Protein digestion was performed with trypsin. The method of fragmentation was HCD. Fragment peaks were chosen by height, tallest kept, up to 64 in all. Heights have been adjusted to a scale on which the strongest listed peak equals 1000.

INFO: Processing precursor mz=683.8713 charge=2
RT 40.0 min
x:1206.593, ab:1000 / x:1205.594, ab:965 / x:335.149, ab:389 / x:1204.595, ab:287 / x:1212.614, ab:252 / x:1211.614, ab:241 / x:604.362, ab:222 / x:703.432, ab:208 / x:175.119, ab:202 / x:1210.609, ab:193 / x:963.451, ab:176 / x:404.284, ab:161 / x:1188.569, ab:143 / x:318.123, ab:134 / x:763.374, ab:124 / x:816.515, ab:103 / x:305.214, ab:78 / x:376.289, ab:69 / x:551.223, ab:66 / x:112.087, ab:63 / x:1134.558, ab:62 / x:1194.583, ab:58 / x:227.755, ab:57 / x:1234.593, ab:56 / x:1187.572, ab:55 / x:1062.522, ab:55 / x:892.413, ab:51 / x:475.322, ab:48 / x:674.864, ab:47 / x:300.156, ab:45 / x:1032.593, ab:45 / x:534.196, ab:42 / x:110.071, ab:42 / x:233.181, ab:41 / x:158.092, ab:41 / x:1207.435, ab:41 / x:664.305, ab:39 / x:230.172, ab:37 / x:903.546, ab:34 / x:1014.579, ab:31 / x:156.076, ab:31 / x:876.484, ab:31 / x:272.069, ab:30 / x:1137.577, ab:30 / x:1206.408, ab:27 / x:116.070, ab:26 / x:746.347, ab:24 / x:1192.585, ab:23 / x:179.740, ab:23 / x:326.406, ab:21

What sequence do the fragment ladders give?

The precursor ion (m/z 683.8713, charge 2+) has a neutral mass of 1365.728 Da.

y ions: C-terminus first, starting mass water plus a proton (19.018):
y1 175.119: +156.101 = R
y2 335.149: +160.030 = C(+57.02)
y4 551.223: +216.074 = tentatively D + T, or E + S, order unknown
y5 664.305: +113.082 = L/I
y6 763.374: +99.069 = V
y7 892.413: +129.039 = E
y8 963.451: +71.038 = A
The whole peptide (MH+) lies 403.28 above the last y ion, matching V with the terminal +304.21

b ladder from the N-terminus, baseline proton = 1.007:
b1 404.284: +403.277 = V with the terminal +304.21
b2 475.322: +71.038 = A
b3 604.362: +129.040 = E
b4 703.432: +99.070 = V
b5 816.515: +113.083 = L/I
b6 903.546: +87.031 = S
b7 1032.593: +129.047 = E
Going from the last b ion to the whole peptide (MH+ minus water): 316.13 = tentatively C(+57.02) + R, order unknown

The spectrum matches (+304.21)-VAEVLSEC(+57.02)R, whose calculated mass is 1365.725 Da. The steps do not tell L from I, so the letters chosen there are not shown by the ladders.

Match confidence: 0.99
Annotation:
- y2, 335.149
- b3, 604.362
- b4, 703.432
- y1, 175.119
- y8, 963.451
- b1, 404.284
- y2-NH3, 318.123
- y6, 763.374
- b5, 816.515
- whole tag, 305.214
- a1, 376.289
- y4, 551.223
- R-NH3 immonium, 112.087
- y7, 892.413
- b2, 475.322
- parent-H2O²⁺, 674.864
- internal AEV, 300.156
- b7, 1032.593
- y4-NH3, 534.196
- y1-NH3, 158.092
- y5, 664.305
- b6, 903.546
- b7-H2O, 1014.579
- y6-NH3, 746.347